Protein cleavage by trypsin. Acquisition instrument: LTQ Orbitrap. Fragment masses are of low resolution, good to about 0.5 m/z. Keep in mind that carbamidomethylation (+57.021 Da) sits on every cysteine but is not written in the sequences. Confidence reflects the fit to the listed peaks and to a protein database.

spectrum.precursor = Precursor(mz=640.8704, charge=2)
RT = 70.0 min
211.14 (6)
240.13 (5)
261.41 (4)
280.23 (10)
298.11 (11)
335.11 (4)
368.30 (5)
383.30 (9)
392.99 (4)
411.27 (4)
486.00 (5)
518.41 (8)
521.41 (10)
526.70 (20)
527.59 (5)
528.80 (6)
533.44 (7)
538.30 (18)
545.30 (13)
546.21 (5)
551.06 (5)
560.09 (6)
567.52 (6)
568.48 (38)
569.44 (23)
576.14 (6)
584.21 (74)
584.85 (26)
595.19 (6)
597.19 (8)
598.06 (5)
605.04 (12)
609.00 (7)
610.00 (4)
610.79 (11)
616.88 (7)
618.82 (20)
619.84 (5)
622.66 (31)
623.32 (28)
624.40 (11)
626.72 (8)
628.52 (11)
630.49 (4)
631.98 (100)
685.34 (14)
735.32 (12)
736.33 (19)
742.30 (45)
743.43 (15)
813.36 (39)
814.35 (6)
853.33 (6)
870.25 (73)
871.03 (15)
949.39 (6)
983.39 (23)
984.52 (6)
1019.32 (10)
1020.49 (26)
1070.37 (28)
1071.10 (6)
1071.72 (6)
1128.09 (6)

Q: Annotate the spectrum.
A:
538.30	y5
685.34	y6 +F
742.30	y7 +G
813.36	y8 +A
870.25	y9 +G
983.39	y10 +L
1070.37	y11 +S
584.21	y12++ +P
211.14	b2 +LP
298.11	b3 +S
411.27	b4 +L
853.33	y9-NH3
526.70	y11-H2O++
280.23	b3-H2O
631.98	p-H2O++
743.43	y7 isotope
814.35	y8 isotope
984.52	y10 isotope

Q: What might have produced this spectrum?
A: LPSLGAGFSQGLK[Label:13C(6)]
Est. probability: 0.99